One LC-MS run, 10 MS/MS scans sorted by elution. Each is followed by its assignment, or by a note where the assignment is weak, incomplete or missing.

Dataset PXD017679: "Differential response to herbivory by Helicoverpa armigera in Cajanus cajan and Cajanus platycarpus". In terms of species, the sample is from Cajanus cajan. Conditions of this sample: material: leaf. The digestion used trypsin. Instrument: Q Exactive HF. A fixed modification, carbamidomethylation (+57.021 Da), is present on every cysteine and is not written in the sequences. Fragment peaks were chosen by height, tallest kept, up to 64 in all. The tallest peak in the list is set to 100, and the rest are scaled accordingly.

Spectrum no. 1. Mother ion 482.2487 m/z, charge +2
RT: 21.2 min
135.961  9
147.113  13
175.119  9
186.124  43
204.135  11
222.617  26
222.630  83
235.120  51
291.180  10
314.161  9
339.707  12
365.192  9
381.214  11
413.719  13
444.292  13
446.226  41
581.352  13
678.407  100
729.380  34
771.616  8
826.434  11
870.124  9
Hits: {"HPPSVPSDK": "85%"}
Formula: C42H66N12O14; Calculated mass: 962.4821 Da; Precursor error: +0.7 ppm; Matched intensity: 36%; Taxon: Cajanus cajan; Order taken from the database: P3-V5, P6-D8
Labelled peaks:
b2 235.12
y4 446.23
y7 729.38
y8^2 413.72
y1 147.11
y8 826.43
internal PPSV 381.21
b3-18 314.16
y7^2 365.19

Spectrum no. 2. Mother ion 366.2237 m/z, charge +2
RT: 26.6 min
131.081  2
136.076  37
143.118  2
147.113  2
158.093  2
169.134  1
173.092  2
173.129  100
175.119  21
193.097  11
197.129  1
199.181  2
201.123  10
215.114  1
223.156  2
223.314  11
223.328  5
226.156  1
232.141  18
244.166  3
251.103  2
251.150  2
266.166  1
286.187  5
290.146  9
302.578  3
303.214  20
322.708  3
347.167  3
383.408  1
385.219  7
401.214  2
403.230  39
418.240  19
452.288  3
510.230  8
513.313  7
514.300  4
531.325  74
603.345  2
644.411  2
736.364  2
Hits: {"SLLVSGR": "85%"}
Formula: C31H58N10O10; Calculated mass: 730.4337 Da; Precursor error: -1.2 ppm; Matched intensity: 59%; Taxon: Cajanus cajan; Order taken from the database: V4-S5
Labelled peaks:
a2 173.13
y5 531.33
y1 175.12
y4 418.24
y2 232.14
b2 201.12
y5-18 513.31
y5-17 514.30
y6^2 322.71
y6 644.41
y1-17 158.09
y4-17 401.21
y5^2 266.17
y2-17 215.11

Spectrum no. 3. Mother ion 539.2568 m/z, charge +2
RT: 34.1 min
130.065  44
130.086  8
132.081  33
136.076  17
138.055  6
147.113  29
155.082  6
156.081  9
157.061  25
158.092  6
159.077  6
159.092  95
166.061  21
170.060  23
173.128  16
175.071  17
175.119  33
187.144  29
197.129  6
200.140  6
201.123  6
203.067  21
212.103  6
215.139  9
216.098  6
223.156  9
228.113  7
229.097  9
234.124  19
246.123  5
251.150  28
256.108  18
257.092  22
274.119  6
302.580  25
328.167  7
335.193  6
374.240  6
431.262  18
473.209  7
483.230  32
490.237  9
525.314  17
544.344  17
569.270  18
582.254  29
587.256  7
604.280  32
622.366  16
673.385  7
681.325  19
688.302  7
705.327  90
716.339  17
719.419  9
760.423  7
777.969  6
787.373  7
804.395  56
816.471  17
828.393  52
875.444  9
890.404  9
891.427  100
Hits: {"SDDSELGGVAK": "90%"}
Formula: C43H72N12O20; Calculated mass: 1076.4986 Da; Precursor error: +0.4 ppm; Matched intensity: 12%; Taxon: Cajanus cajan; Order taken from the database: S1-D2, G8-A10
Labelled peaks:
y1 147.11
b2 203.07
y5 431.26
y6 544.34
a2 175.07
y9 875.44
y1-17 130.09
y8 760.42
y7 673.39
y4 374.24
y2-18 200.14
y2-17 201.12
Likely co-fragmented peptide: WSVTNNSNR, charge 2, m/z 539.26; its peaks: y1 175.12, b2 274.12, y4 490.24, y5 604.28, y6 705.33, y7 804.40, y8 891.43

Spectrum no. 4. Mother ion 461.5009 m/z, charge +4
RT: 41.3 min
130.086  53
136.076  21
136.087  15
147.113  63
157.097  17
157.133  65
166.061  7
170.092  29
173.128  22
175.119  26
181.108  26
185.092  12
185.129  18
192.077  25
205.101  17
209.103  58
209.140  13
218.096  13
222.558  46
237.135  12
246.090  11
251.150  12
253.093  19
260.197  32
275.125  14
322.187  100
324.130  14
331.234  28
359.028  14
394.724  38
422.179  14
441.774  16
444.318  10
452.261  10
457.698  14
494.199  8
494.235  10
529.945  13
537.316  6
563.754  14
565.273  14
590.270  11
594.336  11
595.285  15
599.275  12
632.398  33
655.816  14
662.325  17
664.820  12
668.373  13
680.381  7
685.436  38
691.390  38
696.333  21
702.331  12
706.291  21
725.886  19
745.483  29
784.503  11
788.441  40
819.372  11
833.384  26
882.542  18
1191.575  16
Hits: no peptide assigned

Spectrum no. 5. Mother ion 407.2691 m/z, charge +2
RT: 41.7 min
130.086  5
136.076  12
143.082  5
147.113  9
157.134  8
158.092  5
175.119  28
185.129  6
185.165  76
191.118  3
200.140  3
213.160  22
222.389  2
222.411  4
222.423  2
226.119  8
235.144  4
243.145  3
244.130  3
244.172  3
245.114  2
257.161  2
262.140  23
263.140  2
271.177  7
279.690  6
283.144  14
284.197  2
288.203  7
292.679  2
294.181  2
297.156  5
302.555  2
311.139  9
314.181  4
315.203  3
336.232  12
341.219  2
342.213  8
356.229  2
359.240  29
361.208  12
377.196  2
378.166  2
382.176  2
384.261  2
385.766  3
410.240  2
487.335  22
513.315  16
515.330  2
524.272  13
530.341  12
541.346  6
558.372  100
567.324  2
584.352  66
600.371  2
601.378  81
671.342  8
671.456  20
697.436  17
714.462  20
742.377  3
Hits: {"VLALRNK": "45%", "VLANKLR": "15%"}
The evidence is split between these peptides.
Labelled peaks (top candidate):
y5 601.38
a2 185.17
y5-17 584.35
b2 213.16
y6 714.46
y6-17 697.44
y4-17 513.32
y4 530.34
y1 147.11
internal LA-28 157.13
internal LA 185.13
y1-17 130.09
y2-18 243.15
y2-17 244.13
y4-17^2 257.16
y5-17^2 292.68
b3 284.20
Likely co-fragmented peptide: AAFYVDK, charge 2, m/z 407.21; its peaks: b2 143.08, y2 262.14, y3 361.21, y4 524.27, y5 671.34, y6 742.38

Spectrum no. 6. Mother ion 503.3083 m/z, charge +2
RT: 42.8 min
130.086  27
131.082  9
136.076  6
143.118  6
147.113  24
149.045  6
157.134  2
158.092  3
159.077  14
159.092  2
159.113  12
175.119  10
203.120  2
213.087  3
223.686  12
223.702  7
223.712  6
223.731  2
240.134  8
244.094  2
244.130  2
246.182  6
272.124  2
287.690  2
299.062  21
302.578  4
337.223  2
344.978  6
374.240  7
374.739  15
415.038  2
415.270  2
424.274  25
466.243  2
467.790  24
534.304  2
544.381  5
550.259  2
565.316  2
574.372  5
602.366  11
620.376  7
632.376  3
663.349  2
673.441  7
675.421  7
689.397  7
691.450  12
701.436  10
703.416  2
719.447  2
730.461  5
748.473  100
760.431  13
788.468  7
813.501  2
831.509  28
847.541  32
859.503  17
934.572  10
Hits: unidentified

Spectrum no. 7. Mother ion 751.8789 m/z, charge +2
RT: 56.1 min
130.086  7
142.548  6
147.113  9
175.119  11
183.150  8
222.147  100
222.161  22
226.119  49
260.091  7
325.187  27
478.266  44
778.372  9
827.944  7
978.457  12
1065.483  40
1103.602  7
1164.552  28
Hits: {"IPQVSAEGNEPSFK": "90%"}
Formula: C66H103N17O23; Calculated mass: 1501.7413 Da; Precursor error: +1.3 ppm; Matched intensity: 59%; Taxon: Cajanus cajan; Order taken from the database: I1-Q3, A6-E7, G8-E10, P11-F13
Labelled peaks:
internal PQ 226.12
y4 478.27
y10 1065.48
y11 1164.55
internal PQV 325.19
y9 978.46
y7 778.37
y1 147.11
a2 183.15
y1-17 130.09

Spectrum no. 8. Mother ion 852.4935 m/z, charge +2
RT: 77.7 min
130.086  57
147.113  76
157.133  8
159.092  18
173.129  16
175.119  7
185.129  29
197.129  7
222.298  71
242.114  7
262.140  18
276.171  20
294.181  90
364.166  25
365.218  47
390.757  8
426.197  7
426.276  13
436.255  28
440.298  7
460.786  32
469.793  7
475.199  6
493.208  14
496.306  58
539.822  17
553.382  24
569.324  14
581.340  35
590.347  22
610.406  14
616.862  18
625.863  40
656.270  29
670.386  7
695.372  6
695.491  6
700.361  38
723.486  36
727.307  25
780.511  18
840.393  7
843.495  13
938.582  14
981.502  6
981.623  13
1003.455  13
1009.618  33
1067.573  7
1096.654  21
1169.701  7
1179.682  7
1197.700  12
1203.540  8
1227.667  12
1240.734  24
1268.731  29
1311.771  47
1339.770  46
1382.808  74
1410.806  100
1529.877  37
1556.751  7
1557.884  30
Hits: none found
A peptide near this m/z would explain some peaks: IALTTAEYLAYECGK, charge 2, m/z 851.92; its peaks: y1 147.11, b2 185.13, y3 364.17, y4 493.21, y5 656.27, y6 727.31, y7 840.39, y8 1003.46, y10 1203.54

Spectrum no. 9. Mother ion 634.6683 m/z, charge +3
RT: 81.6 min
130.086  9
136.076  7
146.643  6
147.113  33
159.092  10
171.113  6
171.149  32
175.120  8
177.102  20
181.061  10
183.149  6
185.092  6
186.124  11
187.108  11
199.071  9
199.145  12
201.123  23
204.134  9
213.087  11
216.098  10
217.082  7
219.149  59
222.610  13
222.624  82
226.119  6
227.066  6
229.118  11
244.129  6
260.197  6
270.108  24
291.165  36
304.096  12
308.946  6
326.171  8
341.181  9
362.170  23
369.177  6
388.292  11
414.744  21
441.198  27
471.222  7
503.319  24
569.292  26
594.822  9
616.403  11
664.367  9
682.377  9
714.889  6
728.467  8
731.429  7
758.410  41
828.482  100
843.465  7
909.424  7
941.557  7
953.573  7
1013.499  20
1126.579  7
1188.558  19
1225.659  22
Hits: {"ESAVSQLNALRDDIVSGK": "90%"}
Formula: C79H136N24O30; Calculated mass: 1900.9854 Da; Precursor error: -1.2 ppm; Matched intensity: 25%; Taxon: Cajanus cajan; Order taken from the database: E1-S2, A3-V4, Q6-D13, I14-V15
Labelled peaks:
y14^2 758.41
y3 291.17
y1 147.11
b3-18 270.11
y5 503.32
y2-17 187.11
y2-18 186.12
y2 204.13
b2-18 199.07
y1-17 130.09
y16^2 843.47
b2 217.08
y13^2 714.89
internal VSG-18 226.12
b4-18 369.18
internal VSG 244.13

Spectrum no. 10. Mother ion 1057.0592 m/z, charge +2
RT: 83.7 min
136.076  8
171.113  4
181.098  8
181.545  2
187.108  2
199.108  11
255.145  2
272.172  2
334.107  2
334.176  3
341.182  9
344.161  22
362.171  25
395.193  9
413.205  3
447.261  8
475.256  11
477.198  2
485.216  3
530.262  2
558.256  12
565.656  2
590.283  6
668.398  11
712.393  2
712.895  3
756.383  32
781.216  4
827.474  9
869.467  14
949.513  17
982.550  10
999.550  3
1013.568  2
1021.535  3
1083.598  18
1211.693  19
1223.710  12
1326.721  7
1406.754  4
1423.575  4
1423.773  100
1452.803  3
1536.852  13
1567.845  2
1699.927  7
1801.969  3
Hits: no peptide assigned